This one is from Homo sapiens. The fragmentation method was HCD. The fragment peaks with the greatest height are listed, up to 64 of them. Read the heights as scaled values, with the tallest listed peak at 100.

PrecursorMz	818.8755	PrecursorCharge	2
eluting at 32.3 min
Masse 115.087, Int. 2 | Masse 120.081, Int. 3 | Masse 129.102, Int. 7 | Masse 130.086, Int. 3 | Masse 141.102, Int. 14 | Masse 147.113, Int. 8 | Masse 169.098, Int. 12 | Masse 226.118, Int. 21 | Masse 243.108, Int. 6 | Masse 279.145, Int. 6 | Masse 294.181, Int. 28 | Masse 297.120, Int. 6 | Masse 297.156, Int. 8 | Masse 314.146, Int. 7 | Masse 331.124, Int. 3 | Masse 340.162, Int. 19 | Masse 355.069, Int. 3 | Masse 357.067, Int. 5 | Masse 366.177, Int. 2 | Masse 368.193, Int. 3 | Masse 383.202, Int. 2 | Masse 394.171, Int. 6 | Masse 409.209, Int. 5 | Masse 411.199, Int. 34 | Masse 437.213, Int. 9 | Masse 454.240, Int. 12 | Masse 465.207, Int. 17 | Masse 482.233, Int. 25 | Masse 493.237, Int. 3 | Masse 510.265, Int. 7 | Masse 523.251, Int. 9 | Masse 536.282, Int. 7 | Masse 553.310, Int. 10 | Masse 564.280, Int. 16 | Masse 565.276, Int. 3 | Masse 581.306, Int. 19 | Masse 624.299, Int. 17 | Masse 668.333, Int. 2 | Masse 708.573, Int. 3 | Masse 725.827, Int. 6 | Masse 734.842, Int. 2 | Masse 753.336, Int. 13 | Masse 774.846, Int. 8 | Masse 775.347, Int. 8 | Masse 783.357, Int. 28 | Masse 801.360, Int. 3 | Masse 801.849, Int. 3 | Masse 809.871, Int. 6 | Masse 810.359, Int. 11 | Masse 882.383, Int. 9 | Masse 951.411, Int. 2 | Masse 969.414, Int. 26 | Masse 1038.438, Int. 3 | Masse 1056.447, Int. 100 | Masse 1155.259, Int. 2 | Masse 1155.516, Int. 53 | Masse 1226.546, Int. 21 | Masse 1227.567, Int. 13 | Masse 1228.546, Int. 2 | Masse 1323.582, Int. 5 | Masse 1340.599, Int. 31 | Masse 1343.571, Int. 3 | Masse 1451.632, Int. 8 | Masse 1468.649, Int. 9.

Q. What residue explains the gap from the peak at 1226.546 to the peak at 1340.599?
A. The gap comes to 114.053. The residue that fits is asparagine (N), residue mass 114.043.

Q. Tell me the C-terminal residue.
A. It is lysine (K).

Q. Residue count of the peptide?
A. Its length is 15 residues.

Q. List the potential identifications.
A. APQNAVSSEETNDFK
Reliability: very strong, 99%
Alternatives: nothing close

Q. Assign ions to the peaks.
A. 147.11 (y1) | 294.18 (y2) | 409.21 (y3) | 523.25 (y4) | 624.30 (y5) | 753.34 (y6) | 882.38 (y7) | 969.41 (y8) | 1056.45 (y9) | 1155.52 (y10) | 1226.55 (y11) | 1340.60 (y12) | 1468.65 (y13) | 783.36 (y14++) | 169.10 (b2) | 297.16 (b3) | 411.20 (b4) | 482.23 (b5) | 581.31 (b6) | 668.33 (b7) | 1228.55 (b12) | 1343.57 (b13) | 129.10 (y1-H2O) | 130.09 (y1-NH3) | 951.41 (y8-H2O) | 1038.44 (y9-H2O) | 1323.58 (y12-NH3) | 1451.63 (y13-NH3) | 725.83 (y13-H2O++) | 774.85 (y14-NH3++) | 279.15 (b3-H2O) | 394.17 (b4-NH3) | 465.21 (b5-NH3) | 564.28 (b6-NH3) | 141.10 (a2) | 383.20 (a4) | 454.24 (a5) | 553.31 (a6) | 809.87 (parent-H2O++) | 810.36 (parent-NH3++) | 226.12 (int(PQ)) | 243.11 (int(QN)) | 314.15 (int(QNA)) | 331.12 (int(TND)) | 340.16 (int(PQN)) | 510.27 (int(PQNAV)) | 120.08 (immonium F) | 775.35 (y14-NH3++ 13C)

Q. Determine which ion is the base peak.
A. What appears at m/z 1056.447 is y9, namely the last 9 residues (SSEETNDFK), charge 1+.